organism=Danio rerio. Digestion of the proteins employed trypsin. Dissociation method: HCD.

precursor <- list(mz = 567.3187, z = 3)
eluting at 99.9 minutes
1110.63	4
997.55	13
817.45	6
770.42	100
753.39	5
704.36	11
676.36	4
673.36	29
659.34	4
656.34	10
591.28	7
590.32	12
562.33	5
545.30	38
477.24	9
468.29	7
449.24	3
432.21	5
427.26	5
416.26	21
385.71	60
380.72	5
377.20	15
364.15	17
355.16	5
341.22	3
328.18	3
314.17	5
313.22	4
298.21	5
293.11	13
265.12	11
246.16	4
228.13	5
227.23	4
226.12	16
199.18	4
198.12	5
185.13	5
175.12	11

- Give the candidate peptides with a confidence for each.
    YEALLLGGLPQEGLAR: 99%

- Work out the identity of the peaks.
  175.12 y1+
185.13 internal AL
198.12 internal PQ-CO
226.12 internal PQ
228.13 internal LGG
246.16 y2+
265.12 a2+
293.11 b2+
298.21 internal ALL
314.17 internal EAL
328.18 y6-H2O++
341.22 internal LLGG
355.16 internal PQE
364.15 b3+
377.20 y7-NH3++
385.71 y7++
416.26 y4+
427.26 internal EALL
449.24 a4+
477.24 b4+
545.30 y5+
562.33 a5+
590.32 b5+
656.34 y6-NH3+
673.36 y6+
753.39 y7-NH3+
770.42 y7+
817.45 b8+
997.55 y10+
1110.63 y11+